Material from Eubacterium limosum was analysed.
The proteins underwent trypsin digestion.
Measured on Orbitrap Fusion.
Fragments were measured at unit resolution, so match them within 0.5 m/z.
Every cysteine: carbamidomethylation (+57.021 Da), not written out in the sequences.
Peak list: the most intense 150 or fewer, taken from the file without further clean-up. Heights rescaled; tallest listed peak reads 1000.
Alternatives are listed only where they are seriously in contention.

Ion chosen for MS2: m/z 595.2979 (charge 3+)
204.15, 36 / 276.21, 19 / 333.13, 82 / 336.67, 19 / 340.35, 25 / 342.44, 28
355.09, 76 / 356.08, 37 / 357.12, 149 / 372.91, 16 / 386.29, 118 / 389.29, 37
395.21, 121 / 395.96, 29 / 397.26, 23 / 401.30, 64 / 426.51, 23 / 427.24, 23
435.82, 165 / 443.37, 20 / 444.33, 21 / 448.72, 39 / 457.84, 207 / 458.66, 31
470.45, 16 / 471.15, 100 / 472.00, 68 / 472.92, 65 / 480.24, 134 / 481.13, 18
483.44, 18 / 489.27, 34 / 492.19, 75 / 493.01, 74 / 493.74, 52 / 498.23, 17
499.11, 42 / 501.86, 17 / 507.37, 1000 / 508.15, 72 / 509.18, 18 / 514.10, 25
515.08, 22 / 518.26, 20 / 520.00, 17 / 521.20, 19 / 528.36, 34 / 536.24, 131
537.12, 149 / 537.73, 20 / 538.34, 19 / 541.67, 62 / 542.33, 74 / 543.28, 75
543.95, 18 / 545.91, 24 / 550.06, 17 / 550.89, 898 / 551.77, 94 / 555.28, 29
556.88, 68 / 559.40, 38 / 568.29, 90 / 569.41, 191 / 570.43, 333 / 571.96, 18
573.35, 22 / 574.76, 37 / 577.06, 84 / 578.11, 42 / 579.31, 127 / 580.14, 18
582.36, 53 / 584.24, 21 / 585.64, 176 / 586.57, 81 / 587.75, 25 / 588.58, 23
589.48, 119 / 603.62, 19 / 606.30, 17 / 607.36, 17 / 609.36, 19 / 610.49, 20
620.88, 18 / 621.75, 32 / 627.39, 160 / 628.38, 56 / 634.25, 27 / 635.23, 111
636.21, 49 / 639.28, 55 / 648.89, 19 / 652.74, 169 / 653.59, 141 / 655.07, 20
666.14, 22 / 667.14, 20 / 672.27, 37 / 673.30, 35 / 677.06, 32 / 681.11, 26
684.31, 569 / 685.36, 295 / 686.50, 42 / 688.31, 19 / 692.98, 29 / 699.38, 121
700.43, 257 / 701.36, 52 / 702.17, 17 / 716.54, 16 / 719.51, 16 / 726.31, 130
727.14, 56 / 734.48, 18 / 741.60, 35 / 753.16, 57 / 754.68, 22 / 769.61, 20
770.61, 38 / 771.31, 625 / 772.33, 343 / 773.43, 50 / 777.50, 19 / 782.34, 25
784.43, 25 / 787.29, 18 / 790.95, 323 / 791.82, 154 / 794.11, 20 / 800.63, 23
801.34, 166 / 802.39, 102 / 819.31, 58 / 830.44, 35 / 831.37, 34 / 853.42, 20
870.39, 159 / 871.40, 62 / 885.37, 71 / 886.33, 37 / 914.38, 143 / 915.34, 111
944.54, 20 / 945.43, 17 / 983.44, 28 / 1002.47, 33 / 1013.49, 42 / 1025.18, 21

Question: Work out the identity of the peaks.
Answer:
ion	m/z
b9++	507.37
b10++	550.89
y7	771.31
y6	684.31
y7 iso1	772.33
b11-H2O++	570.43
b14++	790.95
y6 iso1	685.36
b8++	457.84
b12++	652.74
b7	801.34
y8++	435.82
y5	627.39
y8	870.39
b8	914.38
y4	480.24
b13++	726.31
b11++	579.31
parent-H2O+++	589.48
y7++	386.29
b7 iso1	802.39
y3	333.13
y8 iso1	871.40
y5 iso1	628.38
b9	1013.49
b6	672.27
y2	204.15
y9	983.44
y4 iso1	481.13

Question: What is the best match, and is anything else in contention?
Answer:
- KEADEVEIVSGFFEGK, 0.99